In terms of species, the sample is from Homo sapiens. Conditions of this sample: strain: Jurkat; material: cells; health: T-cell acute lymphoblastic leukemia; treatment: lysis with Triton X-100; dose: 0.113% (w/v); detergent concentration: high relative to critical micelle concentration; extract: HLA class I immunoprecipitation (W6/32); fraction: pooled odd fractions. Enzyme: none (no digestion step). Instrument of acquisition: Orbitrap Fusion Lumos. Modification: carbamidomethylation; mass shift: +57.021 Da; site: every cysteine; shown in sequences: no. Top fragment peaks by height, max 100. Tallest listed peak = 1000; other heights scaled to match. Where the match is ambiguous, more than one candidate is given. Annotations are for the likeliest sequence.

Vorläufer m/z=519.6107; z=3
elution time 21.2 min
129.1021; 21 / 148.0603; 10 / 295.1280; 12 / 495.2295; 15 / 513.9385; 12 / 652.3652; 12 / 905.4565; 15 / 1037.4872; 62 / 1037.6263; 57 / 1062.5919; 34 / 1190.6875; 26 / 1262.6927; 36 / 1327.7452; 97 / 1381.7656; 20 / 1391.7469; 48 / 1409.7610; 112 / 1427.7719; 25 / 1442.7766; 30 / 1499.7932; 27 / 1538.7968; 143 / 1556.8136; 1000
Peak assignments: 148.0603 [y1] | 295.1280 [y2] | 652.3652 [y5] | 1062.5919 [y9] | 1190.6875 [y10] | 1327.7452 [y11] | 1442.7766 [y12] | 1499.7932 [y13] | 495.2295 [b5] | 905.4565 [b9] | 1262.6927 [b12] | 1409.7610 [b13] | 1391.7469 [b13-H2O] | 1381.7656 [a13] | 513.9385 [precursor-NH3+++] | 1556.8136 [precursor]
Peptide call: GGDHKPQGKKTKFE (0.99)
PTMs: none; Elemental formula: C68H109N21O21; Theoretical neutral mass: 1555.8107 Da; Mass error: -0.3 ppm; Share of listed intensity explained: 83%; Cleavages seen: 8 of 13; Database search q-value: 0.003; Species: Homo sapiens; Neutral mass: 1555.810 Da